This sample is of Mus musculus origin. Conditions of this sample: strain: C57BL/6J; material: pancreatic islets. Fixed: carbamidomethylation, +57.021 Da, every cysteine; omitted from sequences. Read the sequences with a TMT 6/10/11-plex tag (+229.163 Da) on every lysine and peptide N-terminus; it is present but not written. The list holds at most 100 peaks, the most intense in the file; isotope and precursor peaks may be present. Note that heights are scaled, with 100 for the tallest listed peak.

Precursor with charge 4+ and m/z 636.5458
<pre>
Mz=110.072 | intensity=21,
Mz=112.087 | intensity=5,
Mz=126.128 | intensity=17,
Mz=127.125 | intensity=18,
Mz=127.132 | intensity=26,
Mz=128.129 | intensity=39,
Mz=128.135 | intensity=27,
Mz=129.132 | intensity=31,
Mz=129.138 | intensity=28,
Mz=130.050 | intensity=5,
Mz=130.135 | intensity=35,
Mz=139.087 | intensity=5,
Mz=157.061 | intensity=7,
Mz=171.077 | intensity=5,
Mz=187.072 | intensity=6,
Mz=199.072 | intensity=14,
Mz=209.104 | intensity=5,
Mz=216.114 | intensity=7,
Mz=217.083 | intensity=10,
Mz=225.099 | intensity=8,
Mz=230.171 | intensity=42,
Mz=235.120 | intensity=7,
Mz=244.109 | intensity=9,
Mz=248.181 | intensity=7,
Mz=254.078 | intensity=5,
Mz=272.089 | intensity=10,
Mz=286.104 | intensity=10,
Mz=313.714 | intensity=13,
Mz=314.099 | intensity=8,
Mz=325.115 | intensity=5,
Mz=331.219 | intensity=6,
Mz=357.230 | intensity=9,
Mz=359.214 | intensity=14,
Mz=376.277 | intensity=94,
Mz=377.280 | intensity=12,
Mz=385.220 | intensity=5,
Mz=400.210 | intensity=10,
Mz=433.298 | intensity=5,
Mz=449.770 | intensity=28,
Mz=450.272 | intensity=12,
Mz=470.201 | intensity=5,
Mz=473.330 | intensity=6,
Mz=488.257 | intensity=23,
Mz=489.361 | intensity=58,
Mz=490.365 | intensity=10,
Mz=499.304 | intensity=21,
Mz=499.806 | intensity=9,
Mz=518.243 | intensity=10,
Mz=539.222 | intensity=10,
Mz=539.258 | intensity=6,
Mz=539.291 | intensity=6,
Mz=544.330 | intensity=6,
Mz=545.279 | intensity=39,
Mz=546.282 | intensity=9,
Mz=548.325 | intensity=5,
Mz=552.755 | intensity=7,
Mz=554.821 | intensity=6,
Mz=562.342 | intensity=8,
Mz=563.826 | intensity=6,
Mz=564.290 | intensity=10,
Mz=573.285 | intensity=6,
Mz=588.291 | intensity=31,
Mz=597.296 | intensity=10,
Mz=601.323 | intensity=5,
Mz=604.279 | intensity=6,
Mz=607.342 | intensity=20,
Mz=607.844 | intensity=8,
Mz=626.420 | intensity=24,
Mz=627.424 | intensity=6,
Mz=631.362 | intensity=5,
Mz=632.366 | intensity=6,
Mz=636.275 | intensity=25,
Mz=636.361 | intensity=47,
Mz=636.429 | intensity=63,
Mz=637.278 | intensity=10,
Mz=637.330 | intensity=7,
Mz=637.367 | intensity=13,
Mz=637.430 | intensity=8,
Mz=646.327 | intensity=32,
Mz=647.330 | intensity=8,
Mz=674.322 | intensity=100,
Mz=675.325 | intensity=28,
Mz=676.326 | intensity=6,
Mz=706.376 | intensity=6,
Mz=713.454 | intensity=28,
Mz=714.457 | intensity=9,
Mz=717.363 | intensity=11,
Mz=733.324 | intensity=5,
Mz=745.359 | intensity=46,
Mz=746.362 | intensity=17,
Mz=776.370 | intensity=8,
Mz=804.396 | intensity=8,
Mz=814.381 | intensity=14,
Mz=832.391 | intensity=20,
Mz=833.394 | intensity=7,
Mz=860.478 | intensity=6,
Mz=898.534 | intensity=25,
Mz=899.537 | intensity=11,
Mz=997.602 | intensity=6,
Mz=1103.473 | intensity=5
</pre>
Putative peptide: EEGEASSDS(ph)ESEVGQSHIK
Est. probability: 90%
Other contenders: EEGEASSDSES(ph)EVGQSHIK, probability 5%
The peaks do not settle the modification site.
Formula: C95[13C]8H166N25[15N]2O45P
Calculated monoisotopic mass: 2542.1478 Da
Mass error: +2.5 ppm
Bond coverage: 14 of 18
Protein match: NK-tumor recognition protein (Nktr, P30415)
Position in protein: 903-921
Species: Mus musculus
Neutral mass: 2542.154 Da
Residues whose order the peaks leave open: S7-E10, G14-Q15
Assigned peaks for the first candidate:
  110.072 immonium H
  126.128 reporter
  127.125 reporter
  127.132 reporter
  128.129 reporter
  128.135 reporter
  129.132 reporter
  129.138 reporter
  130.135 reporter
  187.072 int. EG
  199.072 int. ES-H2O
  217.083 int. ES
  225.099 int. SH
  230.171 whole tag
  313.714 y(3)²⁺
  331.219 a(1)
  357.230 y(4)²⁺
  359.214 b(1)
  376.277 y(1)
  377.280 y(1) isotope
  449.770 y(6)²⁺
  450.272 y(6)²⁺ isotope
  488.257 b(2)
  489.361 y(2)
  490.365 y(2) isotope
  499.304 y(7)²⁺
  499.806 y(7)²⁺ isotope
  545.279 b(3)
  546.282 b(3) isotope
  554.821 y(8)-H2O²⁺
  563.826 y(8)²⁺
  607.342 y(9)²⁺
  607.844 y(9)²⁺ isotope
  626.420 y(3)
  627.424 y(3) isotope
  646.327 a(4)
  647.330 a(4) isotope
  674.322 b(4)
  675.325 b(4) isotope
  676.326 b(4) 2nd isotope
  706.376 y(11)-H3PO4²⁺
  713.454 y(4)
  714.457 y(4) isotope
  717.363 a(5)
  745.359 b(5)
  746.362 b(5) isotope
  804.396 a(6)
  814.381 b(6)-H2O
  832.391 b(6)
  833.394 b(6) isotope
  898.534 y(6)
  899.537 y(6) isotope
  997.602 y(7)
  1103.473 b(9)-H3PO4